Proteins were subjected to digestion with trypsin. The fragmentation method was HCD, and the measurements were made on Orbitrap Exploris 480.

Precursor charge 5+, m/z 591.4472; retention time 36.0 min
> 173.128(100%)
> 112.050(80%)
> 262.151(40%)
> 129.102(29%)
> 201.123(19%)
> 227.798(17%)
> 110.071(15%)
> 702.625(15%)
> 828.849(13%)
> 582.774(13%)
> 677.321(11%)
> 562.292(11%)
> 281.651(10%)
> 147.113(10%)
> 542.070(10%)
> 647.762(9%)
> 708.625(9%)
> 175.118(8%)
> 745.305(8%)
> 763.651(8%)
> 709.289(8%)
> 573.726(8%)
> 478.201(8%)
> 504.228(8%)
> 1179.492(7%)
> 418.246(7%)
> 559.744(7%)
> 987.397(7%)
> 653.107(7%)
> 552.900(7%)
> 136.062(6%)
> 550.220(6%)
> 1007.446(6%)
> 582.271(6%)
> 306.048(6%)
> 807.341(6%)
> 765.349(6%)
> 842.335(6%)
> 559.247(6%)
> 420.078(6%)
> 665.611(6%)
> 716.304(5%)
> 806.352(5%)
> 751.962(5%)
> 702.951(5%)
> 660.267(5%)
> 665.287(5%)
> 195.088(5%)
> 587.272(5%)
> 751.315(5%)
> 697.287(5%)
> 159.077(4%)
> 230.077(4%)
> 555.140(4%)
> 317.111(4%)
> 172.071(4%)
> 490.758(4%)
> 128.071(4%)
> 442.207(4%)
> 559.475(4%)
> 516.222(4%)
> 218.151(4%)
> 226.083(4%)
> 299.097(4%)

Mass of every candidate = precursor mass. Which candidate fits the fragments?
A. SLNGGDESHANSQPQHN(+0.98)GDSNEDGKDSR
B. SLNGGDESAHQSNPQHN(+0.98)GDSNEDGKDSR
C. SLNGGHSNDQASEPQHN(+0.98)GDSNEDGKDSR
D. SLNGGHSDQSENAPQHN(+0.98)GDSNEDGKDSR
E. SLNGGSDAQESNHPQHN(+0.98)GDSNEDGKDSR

E, that is, SLNGGSDAQESNHPQHN(+0.98)GDSNEDGKDSR. Matched b and y ions by option: 15 for A, 15 for B, 15 for C, 15 for D and 18 for E.

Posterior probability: 0.95
Assigned peaks: 110.071 -> immonium H, 172.071 -> int. NG, 173.128 -> a2, 175.118 -> y1, 201.123 -> b2, 262.151 -> y2, 281.651 -> y5++, 299.097 -> int. DSN-H2O, 317.111 -> int. DSN, 478.201 -> int. PQHN(+0.98), 504.228 -> y9++, 552.900 -> y15+++, 562.292 -> y5, 647.762 -> y12++, 665.611 -> y18+++, 677.321 -> y6, 708.625 -> y19+++, 716.304 -> y13++, 751.315 -> y20+++, 806.352 -> y7, 828.849 -> y15++, 842.335 -> y23+++, 1007.446 -> y9, 1179.492 -> y11